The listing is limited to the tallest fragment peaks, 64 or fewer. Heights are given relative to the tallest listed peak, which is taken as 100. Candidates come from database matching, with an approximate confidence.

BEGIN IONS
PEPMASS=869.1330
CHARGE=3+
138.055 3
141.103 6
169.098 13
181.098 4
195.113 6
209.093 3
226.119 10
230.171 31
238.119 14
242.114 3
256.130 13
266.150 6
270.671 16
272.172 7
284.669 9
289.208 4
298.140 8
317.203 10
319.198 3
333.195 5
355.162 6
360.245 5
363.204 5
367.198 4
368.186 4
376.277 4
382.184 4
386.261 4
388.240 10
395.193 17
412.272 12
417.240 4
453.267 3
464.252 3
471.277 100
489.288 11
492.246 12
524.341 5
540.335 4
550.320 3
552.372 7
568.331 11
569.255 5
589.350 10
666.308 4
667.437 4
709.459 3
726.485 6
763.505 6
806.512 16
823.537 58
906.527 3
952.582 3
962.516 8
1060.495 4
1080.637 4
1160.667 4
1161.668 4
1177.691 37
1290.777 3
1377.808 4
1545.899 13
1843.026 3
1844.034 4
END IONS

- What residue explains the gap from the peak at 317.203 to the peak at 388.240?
  The gap amounts to 71.037; the matching residue is alanine (A) at residue mass 71.037.

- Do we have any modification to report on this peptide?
  Yes, a TMT 6/10/11-plex tag on the N-terminus, phosphorylation on T3 and a TMT 6/10/11-plex tag on K18.

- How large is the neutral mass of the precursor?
  That works out to 2604.377 Da: (m/z − 1.00728) × 3.

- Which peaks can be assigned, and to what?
  272.17 (y2), 726.49 (y4), 823.54 (y5), 412.27 (y5^2), 952.58 (y6), 1080.64 (y7), 1177.69 (y8), 589.35 (y8^2), 1290.78 (y9), 1377.81 (y10), 1545.90 (y12), 1843.03 (y15), 317.20 (b1), 388.24 (b2), 569.26 (b3), 666.31 (b4), 1060.50 (b8), 709.46 (y4-NH3), 806.51 (y5-NH3), 1160.67 (y8-NH3), 471.28 (b3-H3PO4), 568.33 (b4-H3PO4), 962.52 (b8-H3PO4), 289.21 (a1), 360.25 (a2), 141.10 (int(PA-CO)), 169.10 (int(PA)), 195.11 (int(PP)), 226.12 (int(PQ)), 238.12 (int(PAS-H2O)), 256.13 (int(PAS)), 266.15 (int(PPA)), 298.14 (int(PAE)), 355.16 (int(PQE)), 363.20 (int(PPPA)), 395.19 (int(PPAE)), 492.25 (int(PPPAE)), 552.37 (int(PPK(tmt))), 906.53 (int(PQEPPK(tmt))), 230.17 (whole tag), 1161.67 (y8-NH3 M+1), 1844.03 (y15 M+1)

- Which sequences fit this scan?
  (tmt)-SAT(ph)PPPAEPASLPQEPPK(tmt)PR 0.99